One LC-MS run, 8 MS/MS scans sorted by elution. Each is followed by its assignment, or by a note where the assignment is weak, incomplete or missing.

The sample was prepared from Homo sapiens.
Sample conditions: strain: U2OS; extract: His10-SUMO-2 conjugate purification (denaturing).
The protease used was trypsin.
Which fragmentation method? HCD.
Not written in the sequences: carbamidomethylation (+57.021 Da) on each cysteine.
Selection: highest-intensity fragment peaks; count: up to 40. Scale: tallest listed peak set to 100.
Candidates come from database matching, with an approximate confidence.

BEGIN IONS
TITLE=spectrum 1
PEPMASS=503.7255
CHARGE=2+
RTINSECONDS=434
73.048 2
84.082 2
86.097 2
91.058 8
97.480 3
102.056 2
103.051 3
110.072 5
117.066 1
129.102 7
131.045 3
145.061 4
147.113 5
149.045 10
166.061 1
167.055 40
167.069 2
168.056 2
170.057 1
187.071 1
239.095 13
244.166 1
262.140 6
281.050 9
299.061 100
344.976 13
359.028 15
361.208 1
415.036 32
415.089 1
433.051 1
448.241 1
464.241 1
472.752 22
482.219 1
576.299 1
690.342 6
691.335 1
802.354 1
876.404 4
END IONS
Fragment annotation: imm K-NH3 = 84.082 | imm E = 102.056 | a1 = 103.051 | y1-H2O = 129.102 | b1 = 131.045 | y1 = 147.113 | b2-H2O = 170.057 | y2 = 262.140 | y3 = 361.208 | y4 = 448.241 | y5 = 576.299 | y6 = 690.342 | y7-NH3 = 802.354 | y8 = 876.404
Best match: (+43.01)-SGENQSVDK
Confidence: 0.90
Close rivals: none found
PTMs: carbamylation on the N-terminus
Theoretical neutral mass: 1005.4363 Da
Intensity explained: 13%
Protein: FMR1-interacting protein NUFIP2 (NUFIP2, Q7Z417)
Protein's organism: Homo sapiens

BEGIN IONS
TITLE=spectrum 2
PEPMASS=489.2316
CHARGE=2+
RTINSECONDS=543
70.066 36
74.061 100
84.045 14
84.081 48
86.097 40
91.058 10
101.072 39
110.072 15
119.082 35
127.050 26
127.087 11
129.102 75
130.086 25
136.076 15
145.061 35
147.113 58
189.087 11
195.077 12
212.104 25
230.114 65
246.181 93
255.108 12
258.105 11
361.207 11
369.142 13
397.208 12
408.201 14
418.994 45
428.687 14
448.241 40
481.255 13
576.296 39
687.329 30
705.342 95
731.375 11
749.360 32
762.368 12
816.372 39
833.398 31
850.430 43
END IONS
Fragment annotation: imm T = 74.061 | imm E-H2O = 84.045 | imm K-NH3 = 84.081 | imm Q = 101.072 | y1-H2O = 129.102 | y1-NH3 = 130.086 | b1 = 145.061 | y1 = 147.113 | y2 = 246.181 | b2-H2O = 255.108 | y3 = 361.207 | y7-H2O²⁺ = 408.201 | y4 = 448.241 | y5 = 576.296 | y6-H2O = 687.329 | y6 = 705.342 | y7-NH3 = 816.372 | y7 = 833.398
Best match: (+43.01)-TQEQSDVK
Confidence: 0.99
Close rivals: none found
PTMs: carbamylation on the N-terminus
Theoretical neutral mass: 976.4462 Da
Intensity explained: 61%
Protein: Zinc transporter ZIP10 (SLC39A10, Q9ULF5)
Protein's organism: Homo sapiens

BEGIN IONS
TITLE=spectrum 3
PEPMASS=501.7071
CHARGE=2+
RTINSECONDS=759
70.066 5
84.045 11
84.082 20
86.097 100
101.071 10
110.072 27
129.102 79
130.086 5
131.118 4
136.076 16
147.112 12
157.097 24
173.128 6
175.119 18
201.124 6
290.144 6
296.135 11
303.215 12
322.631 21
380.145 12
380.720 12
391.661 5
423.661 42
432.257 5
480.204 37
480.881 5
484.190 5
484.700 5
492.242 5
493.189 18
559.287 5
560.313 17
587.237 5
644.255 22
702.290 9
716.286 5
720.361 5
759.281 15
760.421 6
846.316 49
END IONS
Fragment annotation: imm L/I = 86.097 | imm H = 110.072 | a1 = 129.102 | b1 = 157.097 | y1 = 175.119 | y2 = 290.144 | y5²⁺ = 322.631 | y6²⁺ = 380.145 | y7²⁺ = 423.661 | precursor-NH3²⁺ = 493.189 | y4 = 587.237 | y5 = 644.255 | y6 = 759.281 | y7 = 846.316
Best match: (+43.01)-LSDGCHDR
Confidence: 0.99
Close rivals: none found
PTMs: carbamylation on the N-terminus
Theoretical neutral mass: 1001.3985 Da
Intensity explained: 64%
Protein: WW domain-containing adapter protein with coiled-coil (WAC, Q9BTA9)
Protein's organism: Homo sapiens

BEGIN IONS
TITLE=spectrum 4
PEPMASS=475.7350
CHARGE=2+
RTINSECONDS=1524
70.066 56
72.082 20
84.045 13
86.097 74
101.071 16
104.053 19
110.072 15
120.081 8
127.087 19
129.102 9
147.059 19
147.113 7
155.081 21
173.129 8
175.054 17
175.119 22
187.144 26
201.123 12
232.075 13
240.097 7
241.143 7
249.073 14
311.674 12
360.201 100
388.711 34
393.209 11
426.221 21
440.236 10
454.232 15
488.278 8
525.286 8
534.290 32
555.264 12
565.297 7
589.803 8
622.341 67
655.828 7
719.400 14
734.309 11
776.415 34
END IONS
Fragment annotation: imm P = 70.066 | imm V = 72.082 | imm M = 104.053 | imm H = 110.072 | internal GP-CO = 127.087 | a1 = 147.059 | internal GP = 155.081 | b1 = 175.054 | y1 = 175.119 | b2 = 232.075 | y6²⁺ = 311.674 | y7²⁺ = 360.201 | y8²⁺ = 388.711 | y4 = 426.221 | y5 = 525.286 | y6 = 622.341 | y7 = 719.400 | y8 = 776.415
Best match: (+43.01)-MGPPVGGHR
Confidence: 0.99
Close rivals: none found
PTMs: carbamylation on the N-terminus
Theoretical neutral mass: 949.4552 Da
Intensity explained: 61%
Protein: Heterogeneous nuclear ribonucleoprotein L (HNRNPL, P14866)
Protein's organism: Homo sapiens

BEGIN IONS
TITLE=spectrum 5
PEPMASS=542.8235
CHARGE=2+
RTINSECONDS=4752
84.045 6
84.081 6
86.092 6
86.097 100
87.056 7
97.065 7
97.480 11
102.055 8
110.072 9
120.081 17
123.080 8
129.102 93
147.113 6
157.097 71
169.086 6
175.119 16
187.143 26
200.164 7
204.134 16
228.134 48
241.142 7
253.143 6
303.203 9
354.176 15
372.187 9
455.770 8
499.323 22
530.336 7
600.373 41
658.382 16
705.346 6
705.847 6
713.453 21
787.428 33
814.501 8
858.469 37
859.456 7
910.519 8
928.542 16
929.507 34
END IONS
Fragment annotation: imm K-NH3 = 84.081 | imm L/I = 86.097 | imm N = 87.056 | a1 = 129.102 | y1 = 147.113 | b1 = 157.097 | y2 = 204.134 | y3 = 303.203 | b3-H2O = 354.176 | b3 = 372.187 | y9-H2O²⁺ = 455.770 | y5 = 499.323 | y6 = 600.373 | y7 = 713.453 | y8 = 814.501 | y9 = 928.542
Best match: (+43.01)-LNTITPVVGK
Confidence: 0.99
Close rivals: none found
PTMs: carbamylation on the N-terminus
Theoretical neutral mass: 1083.6288 Da
Intensity explained: 57%
Protein: Chromodomain-helicase-DNA-binding protein 8 (CHD8, Q9HCK8)
Protein's organism: Homo sapiens

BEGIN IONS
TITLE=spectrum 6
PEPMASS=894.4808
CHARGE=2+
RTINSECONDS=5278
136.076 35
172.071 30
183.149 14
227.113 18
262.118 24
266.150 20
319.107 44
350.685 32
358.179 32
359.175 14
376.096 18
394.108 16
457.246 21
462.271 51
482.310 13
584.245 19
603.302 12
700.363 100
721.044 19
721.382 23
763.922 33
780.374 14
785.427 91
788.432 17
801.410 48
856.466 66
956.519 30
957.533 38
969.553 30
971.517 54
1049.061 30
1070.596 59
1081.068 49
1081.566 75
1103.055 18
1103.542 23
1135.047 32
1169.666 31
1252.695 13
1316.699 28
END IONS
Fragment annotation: b2 = 262.118 | internal PIM(+15.99) = 358.179 | b3 = 359.175 | internal PIM(+15.99)V = 457.246 | y14²⁺ = 763.922 | y7 = 785.427 | y8 = 856.466 | y9 = 969.553 | y10 = 1070.596 | y11 = 1169.666 | y12-CH4SO = 1252.695 | y12 = 1316.699
Best match: FNPIM(+15.99)VTLAPNIQTGR
Confidence: 0.99
Close rivals: none found
PTMs: oxidation on M5
Theoretical neutral mass: 1786.9400 Da
Intensity explained: 33%
Protein: TGF-beta-activated kinase 1 and MAP3K7-binding protein 2 (TAB2, Q9NYJ8)
Protein's organism: Homo sapiens

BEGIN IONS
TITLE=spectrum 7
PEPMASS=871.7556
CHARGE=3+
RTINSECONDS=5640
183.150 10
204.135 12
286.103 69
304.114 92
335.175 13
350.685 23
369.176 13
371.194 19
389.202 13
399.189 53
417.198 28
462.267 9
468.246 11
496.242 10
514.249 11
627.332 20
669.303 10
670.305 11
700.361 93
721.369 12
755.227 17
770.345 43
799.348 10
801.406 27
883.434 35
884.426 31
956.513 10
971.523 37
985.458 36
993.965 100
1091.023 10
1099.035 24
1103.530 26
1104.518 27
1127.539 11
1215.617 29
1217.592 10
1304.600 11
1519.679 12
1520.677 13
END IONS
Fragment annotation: y2 = 204.135 | b3-H2O = 286.103 | b3 = 304.114 | y3 = 335.175 | internal PN(+0.98)GV = 369.176 | internal N(+0.98)GVV = 371.194 | a4 = 389.202 | b4-H2O = 399.189 | b4 = 417.198 | internal PN(+0.98)GVV = 468.246 | b5-H2O = 496.242 | b5 = 514.249 | b6 = 627.332 | y6 = 669.303 | y7 = 770.345 | y8 = 883.434 | y19-NH3²⁺ = 985.458 | y19²⁺ = 993.965 | y21²⁺ = 1099.035 | y10 = 1103.530 | y12 = 1304.600 | y14 = 1519.679 | y14 isotope = 1520.677
Best match: SDTIPIPN(+0.98)GVVTNNSGYITNGYMGK
Confidence: 0.80
Close rivals: SDTIPIPNGVVTN(+0.98)NSGYITNGYMGK - 0.15
The doubt is over which residue is modified.
Protein: FMR1-interacting protein NUFIP2 (NUFIP2, Q7Z417)
Protein's organism: Homo sapiens

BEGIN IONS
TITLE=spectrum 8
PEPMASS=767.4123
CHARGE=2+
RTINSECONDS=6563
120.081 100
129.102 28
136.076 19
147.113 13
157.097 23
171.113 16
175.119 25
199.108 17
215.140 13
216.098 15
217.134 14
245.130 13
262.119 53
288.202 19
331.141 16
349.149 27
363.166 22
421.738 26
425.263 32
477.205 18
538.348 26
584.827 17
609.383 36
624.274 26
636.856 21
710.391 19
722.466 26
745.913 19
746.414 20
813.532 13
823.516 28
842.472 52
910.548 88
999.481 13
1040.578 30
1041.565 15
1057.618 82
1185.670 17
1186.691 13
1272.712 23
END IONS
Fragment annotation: imm F = 120.081 | y1 = 175.119 | internal TL = 215.140 | internal SQ = 216.098 | b2 = 262.119 | y2 = 288.202 | b3-H2O = 331.141 | b3 = 349.149 | internal FSQ = 363.166 | y3 = 425.263 | b4 = 477.205 | y4 = 538.348 | y10-NH3²⁺ = 584.827 | y5 = 609.383 | b5 = 624.274 | y11²⁺ = 636.856 | y12²⁺ = 710.391 | y6 = 722.466 | y7 = 823.516 | y8 = 910.548 | y9-NH3 = 1040.578 | y9 = 1057.618 | y10 = 1185.670 | y11 = 1272.712
Best match: (+43.01)-AFSQFSTLALHLR
Confidence: 0.99
Close rivals: none found
PTMs: carbamylation on the N-terminus
Theoretical neutral mass: 1532.8100 Da
Intensity explained: 71%
Protein: Zinc finger protein OZF (ZNF146, Q15072)
Protein's organism: Homo sapiens